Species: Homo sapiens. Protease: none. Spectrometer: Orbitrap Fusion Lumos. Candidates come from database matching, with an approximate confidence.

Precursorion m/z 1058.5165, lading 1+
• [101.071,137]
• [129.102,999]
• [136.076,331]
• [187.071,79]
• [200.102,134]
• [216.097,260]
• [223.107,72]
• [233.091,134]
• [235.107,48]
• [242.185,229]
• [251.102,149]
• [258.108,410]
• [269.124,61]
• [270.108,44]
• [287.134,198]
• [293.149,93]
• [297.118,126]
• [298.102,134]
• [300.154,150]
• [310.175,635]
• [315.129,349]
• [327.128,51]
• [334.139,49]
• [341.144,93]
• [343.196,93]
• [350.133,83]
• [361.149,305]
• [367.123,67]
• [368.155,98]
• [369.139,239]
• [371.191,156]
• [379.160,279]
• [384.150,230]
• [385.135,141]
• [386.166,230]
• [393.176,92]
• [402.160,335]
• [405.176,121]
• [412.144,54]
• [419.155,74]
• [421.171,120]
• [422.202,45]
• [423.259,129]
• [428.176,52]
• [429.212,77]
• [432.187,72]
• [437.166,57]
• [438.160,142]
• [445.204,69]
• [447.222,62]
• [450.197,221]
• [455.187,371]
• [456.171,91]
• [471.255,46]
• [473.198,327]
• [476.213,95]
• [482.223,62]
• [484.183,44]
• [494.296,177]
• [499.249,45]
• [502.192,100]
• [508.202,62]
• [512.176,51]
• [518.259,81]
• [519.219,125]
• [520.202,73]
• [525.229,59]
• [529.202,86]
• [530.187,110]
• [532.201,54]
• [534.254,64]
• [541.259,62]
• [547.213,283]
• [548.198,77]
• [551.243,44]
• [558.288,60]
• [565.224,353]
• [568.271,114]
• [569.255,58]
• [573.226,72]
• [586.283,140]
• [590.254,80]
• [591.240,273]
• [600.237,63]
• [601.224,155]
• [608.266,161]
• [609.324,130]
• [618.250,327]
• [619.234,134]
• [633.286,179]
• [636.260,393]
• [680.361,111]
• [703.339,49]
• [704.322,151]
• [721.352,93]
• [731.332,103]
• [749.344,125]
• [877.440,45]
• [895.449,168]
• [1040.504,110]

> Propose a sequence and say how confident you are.
YSQADALKY
Estimated confidence: very high

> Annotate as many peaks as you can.
310.175  y2
258.108  internal-ADA
636.260  b6
565.224  b5
315.129  internal-QAD
402.160  internal-SQAD
136.076  imm Y
618.250  b6-H2O
547.213  b5-H2O
379.160  b3
386.166  internal-QADA
450.197  b4
287.134  internal-SQA
494.296  y4
895.449  y8
608.266  a6
371.191  internal-ADAL
300.154  internal-DAL
251.102  b2
101.071  imm Q
619.234  b6-NH3
609.324  y5
423.259  y3
749.344  b7
680.361  y6
1040.504  precursor-H2O
731.332  b7-H2O
721.352  a7
548.198  b5-NH3
223.107  a2
432.187  b4-H2O
269.124  internal-SQA-H2O
422.202  a4
877.440  b8